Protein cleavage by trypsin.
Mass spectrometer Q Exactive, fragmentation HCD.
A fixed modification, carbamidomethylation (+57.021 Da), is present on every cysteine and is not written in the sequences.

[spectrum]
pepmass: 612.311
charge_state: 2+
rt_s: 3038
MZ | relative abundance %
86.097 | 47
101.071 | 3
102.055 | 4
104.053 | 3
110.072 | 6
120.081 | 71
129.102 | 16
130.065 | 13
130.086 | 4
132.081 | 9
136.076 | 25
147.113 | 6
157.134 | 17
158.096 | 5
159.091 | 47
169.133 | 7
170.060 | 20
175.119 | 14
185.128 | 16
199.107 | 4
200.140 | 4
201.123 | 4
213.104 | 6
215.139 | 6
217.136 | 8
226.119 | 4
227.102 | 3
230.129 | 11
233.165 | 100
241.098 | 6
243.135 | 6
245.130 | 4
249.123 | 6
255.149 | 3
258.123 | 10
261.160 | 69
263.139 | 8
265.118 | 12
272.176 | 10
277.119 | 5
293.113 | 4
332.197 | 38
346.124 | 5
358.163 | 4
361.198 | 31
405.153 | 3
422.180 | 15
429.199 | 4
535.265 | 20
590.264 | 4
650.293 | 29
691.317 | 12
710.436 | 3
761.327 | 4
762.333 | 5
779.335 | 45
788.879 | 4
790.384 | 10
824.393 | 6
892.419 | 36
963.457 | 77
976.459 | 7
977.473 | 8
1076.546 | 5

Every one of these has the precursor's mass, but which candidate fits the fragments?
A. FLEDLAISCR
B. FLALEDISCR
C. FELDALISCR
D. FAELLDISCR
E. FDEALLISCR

FLALEDISCR, labeled B.

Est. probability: 0.99
Assigned peaks:
* 86.097 = Imm-L/I
* 102.055 = Imm-E
* 120.081 = Imm-F
* 157.134 = internal-LA-CO
* 175.119 = y_1
* 185.128 = internal-LA
* 201.123 = internal-IS
* 215.139 = internal-LE-CO
* 233.165 = a_2
* 243.135 = internal-LE
* 261.160 = b_2
* 332.197 = b_3
* 358.163 = internal-LED
* 405.153 = y_3-NH3
* 422.180 = y_3
* 429.199 = internal-ALED
* 535.265 = y_4
* 650.293 = y_5
* 761.327 = y_6-H2O
* 779.335 = y_6
* 892.419 = y_7
* 963.457 = y_8
* 1076.546 = y_9